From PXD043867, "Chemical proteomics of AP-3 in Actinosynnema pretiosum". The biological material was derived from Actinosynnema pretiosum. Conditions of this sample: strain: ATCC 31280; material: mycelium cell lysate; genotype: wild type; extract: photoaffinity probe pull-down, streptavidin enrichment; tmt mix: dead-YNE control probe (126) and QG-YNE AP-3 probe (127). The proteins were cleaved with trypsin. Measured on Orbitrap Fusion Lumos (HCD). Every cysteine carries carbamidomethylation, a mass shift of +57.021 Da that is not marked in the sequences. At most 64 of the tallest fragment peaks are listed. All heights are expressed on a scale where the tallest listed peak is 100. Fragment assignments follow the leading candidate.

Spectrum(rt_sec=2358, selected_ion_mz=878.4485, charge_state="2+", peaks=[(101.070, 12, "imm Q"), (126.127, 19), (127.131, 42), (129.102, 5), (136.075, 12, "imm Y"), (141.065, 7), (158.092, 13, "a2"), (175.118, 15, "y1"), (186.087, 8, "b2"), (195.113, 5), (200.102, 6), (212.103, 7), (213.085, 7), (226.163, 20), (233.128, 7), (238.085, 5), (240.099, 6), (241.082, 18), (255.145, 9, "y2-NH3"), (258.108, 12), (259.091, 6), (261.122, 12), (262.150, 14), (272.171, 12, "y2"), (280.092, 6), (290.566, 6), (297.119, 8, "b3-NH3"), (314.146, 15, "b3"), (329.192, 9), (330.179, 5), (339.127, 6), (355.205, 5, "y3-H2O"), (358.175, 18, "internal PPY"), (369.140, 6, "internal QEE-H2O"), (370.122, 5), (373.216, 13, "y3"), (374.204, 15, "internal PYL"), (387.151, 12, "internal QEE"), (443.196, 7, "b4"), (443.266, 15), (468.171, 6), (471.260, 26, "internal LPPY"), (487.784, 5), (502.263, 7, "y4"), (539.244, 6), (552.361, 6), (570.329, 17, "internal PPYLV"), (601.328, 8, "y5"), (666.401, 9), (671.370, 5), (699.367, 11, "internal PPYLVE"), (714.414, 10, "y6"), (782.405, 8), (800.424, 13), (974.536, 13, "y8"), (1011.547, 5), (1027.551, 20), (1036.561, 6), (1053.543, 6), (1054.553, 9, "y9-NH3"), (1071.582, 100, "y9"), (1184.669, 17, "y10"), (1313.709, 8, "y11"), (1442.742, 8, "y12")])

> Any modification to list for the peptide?
Negative.

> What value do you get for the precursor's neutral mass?
Neutral mass = 2 × (m/z − 1.00728) = 1754.882 Da.

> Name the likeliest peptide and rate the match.
NAQEELPPYLVETPR
Estimated probability: 99%
Alternatives: none

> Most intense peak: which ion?
m/z 1071.582 is due to y9, that is, the last 9 residues (PPYLVETPR), charge 1+.

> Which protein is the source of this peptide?
Antibiotic biosynthesis monooxygenase (KCV87_10800, A0AA45LA45), residues 73 to 87.